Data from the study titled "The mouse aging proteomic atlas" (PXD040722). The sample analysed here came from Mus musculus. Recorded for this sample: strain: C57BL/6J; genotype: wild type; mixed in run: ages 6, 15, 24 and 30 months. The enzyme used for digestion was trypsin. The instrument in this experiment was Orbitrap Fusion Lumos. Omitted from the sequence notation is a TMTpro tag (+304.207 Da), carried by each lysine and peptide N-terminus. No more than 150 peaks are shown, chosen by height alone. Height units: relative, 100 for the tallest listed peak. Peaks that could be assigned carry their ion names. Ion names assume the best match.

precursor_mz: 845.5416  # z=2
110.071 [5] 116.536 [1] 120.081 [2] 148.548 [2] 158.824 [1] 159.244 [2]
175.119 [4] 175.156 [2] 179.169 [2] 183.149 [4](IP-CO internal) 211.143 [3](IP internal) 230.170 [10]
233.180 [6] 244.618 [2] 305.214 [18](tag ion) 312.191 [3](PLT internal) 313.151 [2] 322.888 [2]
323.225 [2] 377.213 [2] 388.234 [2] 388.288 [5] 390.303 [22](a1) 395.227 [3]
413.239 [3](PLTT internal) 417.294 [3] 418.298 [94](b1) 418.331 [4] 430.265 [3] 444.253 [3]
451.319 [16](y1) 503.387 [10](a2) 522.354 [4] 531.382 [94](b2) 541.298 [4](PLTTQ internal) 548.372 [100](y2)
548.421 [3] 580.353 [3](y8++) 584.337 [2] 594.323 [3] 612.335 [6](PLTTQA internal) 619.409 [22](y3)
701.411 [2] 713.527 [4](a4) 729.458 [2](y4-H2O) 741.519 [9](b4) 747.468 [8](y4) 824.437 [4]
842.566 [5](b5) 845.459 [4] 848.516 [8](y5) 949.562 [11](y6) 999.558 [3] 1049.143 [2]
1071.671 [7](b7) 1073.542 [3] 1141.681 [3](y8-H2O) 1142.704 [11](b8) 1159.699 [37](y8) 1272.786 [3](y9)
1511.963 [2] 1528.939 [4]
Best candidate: LIPLTTQAPK 99%
PTMs: only the fixed ones | Elemental formula: C66[13C]14H138N14[15N]4O20 | Precursor mass error: +0.0 ppm | Backbone bonds with an ion: 8 of 9 | Protein's organism: Mus musculus